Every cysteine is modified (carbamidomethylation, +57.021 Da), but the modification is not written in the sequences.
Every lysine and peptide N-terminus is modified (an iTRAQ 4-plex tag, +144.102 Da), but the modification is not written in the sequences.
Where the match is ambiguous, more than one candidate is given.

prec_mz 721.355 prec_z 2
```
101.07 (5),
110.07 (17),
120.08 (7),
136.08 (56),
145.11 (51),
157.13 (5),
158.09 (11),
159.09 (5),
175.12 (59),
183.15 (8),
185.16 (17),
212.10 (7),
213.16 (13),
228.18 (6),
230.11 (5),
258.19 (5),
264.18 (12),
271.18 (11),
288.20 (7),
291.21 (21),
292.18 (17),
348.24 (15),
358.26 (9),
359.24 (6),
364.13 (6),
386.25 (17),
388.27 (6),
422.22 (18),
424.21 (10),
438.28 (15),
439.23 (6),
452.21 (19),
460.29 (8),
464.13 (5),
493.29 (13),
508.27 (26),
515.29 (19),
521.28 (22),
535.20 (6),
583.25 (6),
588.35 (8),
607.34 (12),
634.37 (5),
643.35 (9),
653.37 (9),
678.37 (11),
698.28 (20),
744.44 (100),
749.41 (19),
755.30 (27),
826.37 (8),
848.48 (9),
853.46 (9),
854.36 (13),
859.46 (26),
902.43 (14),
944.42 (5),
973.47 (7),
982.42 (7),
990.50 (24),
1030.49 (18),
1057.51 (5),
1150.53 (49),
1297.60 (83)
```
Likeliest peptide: FCMDGVQTALR
Posterior probability: 0.99
Explained intensity: 50%
Cleavages seen: 10 of 10
Organism: Mus musculus
Precursor neutral mass: 1440.695 Da
What each peak is: 101.07 immonium Q, 120.08 immonium F, 145.11 cleaved tag, 158.09 y1-NH3, 175.12 y1, 212.10 int QT-H2O, 230.11 int QT, 264.18 a1, 271.18 y2-NH3, 288.20 y2, 292.18 b1, 359.24 y3, 424.21 a2, 452.21 b2, 460.29 y4, 464.13 int CMDG, 583.25 b3, 588.35 y5, 698.28 b4, 744.44 y7, 755.30 b5, 826.37 a6, 854.36 b6, 859.46 y8, 973.47 y9-NH3, 982.42 b7, 990.50 y9, 1150.53 y10

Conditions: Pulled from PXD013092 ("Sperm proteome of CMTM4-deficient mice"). In terms of species, the sample is from Mus musculus. Digestion of the proteins employed trypsin. Which instrument? Q Exactive.